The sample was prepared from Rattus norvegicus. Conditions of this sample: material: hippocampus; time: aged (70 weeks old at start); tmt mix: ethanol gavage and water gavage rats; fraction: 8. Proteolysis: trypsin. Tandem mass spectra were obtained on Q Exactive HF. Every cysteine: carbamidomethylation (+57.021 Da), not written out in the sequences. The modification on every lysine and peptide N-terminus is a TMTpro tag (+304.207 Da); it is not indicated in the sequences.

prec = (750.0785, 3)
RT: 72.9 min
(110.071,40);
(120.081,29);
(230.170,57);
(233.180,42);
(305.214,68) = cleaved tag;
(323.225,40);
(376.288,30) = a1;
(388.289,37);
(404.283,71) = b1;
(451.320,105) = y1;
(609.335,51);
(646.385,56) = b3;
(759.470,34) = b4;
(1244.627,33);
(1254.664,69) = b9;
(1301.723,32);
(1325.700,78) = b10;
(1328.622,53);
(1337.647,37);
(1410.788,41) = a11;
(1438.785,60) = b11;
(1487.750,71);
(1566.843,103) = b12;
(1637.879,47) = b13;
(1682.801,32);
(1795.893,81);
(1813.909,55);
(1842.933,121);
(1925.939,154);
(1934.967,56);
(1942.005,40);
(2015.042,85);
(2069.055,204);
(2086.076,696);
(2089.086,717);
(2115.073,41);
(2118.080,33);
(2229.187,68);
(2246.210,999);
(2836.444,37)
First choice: VNQIGSVTEAIQACK with a sodium ion in place of a proton (+21.982 Da); the site is not settled
Confidence in the match: tentative, 40%
Observed mass: 2247.214 Da